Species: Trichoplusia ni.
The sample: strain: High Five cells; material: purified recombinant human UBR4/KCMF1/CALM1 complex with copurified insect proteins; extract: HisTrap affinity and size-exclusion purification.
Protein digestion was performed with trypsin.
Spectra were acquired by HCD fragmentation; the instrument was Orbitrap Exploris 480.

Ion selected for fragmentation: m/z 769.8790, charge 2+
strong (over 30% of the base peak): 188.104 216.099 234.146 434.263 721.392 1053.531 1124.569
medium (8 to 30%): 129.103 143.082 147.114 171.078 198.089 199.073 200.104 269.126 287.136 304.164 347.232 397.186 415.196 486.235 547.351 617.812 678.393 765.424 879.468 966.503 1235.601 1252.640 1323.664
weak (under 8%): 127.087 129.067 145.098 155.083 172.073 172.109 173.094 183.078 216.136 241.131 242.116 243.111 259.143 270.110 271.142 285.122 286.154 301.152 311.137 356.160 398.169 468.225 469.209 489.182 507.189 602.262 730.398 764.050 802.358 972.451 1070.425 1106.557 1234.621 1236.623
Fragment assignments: y1-H2O 129.103; int. TA-CO 145.098; y1 147.114; int. TA-H2O 155.083; int. AQ-CO 172.109; int. TA 173.094; a2 188.104; b2-H2O 198.089; b2-NH3 199.073; int. AQ 200.104; b2 216.099; y2-H2O 216.136; y2 234.146; a3 259.143; b3-H2O 269.126; b3-NH3 270.110; int. AQA 271.142; b3 287.136; int. TAQ 301.152; y3 347.232; b4-H2O 397.186; b4-NH3 398.169; b4 415.196; y4 434.263; b5-H2O 468.225; b5-NH3 469.209; b5 486.235; y5 547.351; y12-H2O++ 617.812; y6 678.393; y7 765.424; y8 879.468; y9 966.503; y10 1053.531; y11-H2O 1106.557; y11 1124.569; y12-H2O 1234.621; y12-NH3 1235.601; y12 1252.640; y13 1323.664
Peptide call: NTAQASSNSMISISK, probability 99%
Modified residues: none; Calculated mass: 1537.7406 Da; Share of listed intensity explained: 81%; Bond coverage: 13 of 14; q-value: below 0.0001; From protein: Eukaryotic translation initiation factor 4 gamma 3 isoform X1 (LOC113495640, A0A7E5VPR5); Protein positions: 1349-1363; Protein's organism: Trichoplusia ni